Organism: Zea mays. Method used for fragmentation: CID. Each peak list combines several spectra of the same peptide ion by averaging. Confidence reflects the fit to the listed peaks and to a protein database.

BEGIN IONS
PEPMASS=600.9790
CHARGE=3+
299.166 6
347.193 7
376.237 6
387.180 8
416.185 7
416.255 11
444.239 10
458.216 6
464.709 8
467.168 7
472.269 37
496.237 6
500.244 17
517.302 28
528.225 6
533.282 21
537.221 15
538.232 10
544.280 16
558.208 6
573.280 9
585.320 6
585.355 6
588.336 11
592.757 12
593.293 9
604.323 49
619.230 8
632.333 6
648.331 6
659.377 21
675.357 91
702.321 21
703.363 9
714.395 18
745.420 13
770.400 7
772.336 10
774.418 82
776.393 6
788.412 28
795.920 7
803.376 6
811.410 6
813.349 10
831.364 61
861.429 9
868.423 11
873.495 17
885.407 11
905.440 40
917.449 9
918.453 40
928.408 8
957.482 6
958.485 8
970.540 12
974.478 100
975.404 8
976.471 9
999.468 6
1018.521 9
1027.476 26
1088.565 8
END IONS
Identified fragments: [(387.180, "ASEV internal"), (416.185, "b7(2+)"), (444.239, "b4"), (464.709, "b8(2+)"), (533.282, "y5"), (573.280, "b5"), (604.323, "y6"), (675.357, "y7"), (702.321, "b6"), (774.418, "y8"), (803.376, "a7"), (813.349, "b7-H2O"), (831.364, "b7"), (873.495, "y9"), (928.408, "b8"), (970.540, "y10"), (1027.476, "b9")]
Best match: SKEVEEEPVVAAASEVK
Confidence in the match: near certain
Modified residues: none
Molecular formula: C77H129N19O30
Matched intensity: 41%
Cleavages seen: 9 of 16